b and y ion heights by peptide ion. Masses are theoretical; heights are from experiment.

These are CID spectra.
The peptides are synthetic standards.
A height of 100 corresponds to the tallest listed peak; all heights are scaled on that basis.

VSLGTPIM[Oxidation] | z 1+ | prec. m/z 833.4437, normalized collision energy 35
279.14 2 y2
376.19 100 y3
458.26 1 b5
477.24 6 y4
534.26 8 y5
647.34 21 y6
668.40 11 b7
734.38 2 y7

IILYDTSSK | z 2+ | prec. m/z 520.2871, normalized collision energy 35
227.18 31 b2
340.26 8 b3
407.20 3 y7 2+
422.22 2 y4
503.32 2 b4
537.25 6 y5
618.35 1 b5
700.31 26 y6
813.40 100 y7
926.48 3 y8

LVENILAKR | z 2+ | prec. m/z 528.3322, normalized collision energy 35
175.12 12 y1
213.16 20 b2
244.17 3 y4 2+
300.71 2 y5 2+
303.21 7 y2
342.20 6 b3
357.73 12 y6 2+
374.25 31 y3
422.26 73 y7 2+
441.28 2 b8 2+
456.25 16 b4
471.79 58 y8 2+
487.34 67 y4
569.33 14 b5
600.42 22 y5
682.41 4 b6
714.46 52 y6
753.45 4 b7
843.50 100 y7
881.55 2 b8
942.57 4 y8

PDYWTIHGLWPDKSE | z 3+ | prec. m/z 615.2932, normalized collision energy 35
213.09 3 b2
235.09 1 y2
288.14 2 y5 2+
363.19 1 y3
376.15 2 b3
457.21 3 b7 2+
466.23 1 y8 2+
485.72 5 b8 2+
534.76 6 y9 2+
542.27 6 b9 2+
562.23 3 b4
575.27 18 y5
591.30 2 y10 2+
635.31 6 b10 2+
641.82 4 y11 2+
663.28 1 b5
683.83 1 b11 2+
734.86 5 y12 2+
741.35 2 b12 2+
761.35 7 y6
776.36 2 b6
805.39 3 b13 2+
816.40 100 y13 2+
848.91 5 b14 2+
873.91 20 y14 2+
874.43 9 y7
913.42 2 b7
931.45 5 y8
1083.53 3 b9
1269.61 2 b10